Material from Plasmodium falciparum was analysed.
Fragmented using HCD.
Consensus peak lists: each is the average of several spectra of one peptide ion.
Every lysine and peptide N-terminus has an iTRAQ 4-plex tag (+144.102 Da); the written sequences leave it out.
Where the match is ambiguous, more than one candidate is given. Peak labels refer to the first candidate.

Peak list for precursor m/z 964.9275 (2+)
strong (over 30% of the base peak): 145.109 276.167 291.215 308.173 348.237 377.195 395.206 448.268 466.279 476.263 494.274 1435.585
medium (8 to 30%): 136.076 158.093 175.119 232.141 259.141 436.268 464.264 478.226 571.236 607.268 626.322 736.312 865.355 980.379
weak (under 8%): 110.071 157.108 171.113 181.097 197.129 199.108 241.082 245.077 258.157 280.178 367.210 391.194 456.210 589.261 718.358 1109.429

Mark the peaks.
175.12 y_1, 276.17 y_2, 391.19 y_3, 478.23 y_4, 607.27 y_5, 736.31 y_6, 865.36 y_7, 980.38 y_8, 1109.43 y_9, 1435.59 y_12, 308.17 b_1, 395.21 b_2, 494.27 b_3, 157.11 y_1-H2O, 158.09 y_1-NH3, 258.16 y_2-H2O, 259.14 y_2-NH3, 589.26 y_5-H2O, 377.20 b_2-H2O, 476.26 b_3-H2O, 280.18 a_1, 367.21 a_2, 466.28 a_3, 171.11 internal PT-CO, 181.10 internal PT-H2O, 197.13 internal VP, 199.11 internal PT, 245.08 internal ED, 456.21 internal PTQE, 571.24 internal PTQED, 136.08 immonium Y, 145.11 whole tag

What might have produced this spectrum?
YSVPTQEDEEESDTR
Confidence: confident

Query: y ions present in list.
y1, y2, y3, y4, y5, y6, y7, y8, y9 and y12.

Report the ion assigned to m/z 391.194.
m/z 391.194 is identified as y_3, representing the last 3 residues (DTR), charge 1+.

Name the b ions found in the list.
b1, b2 and b3.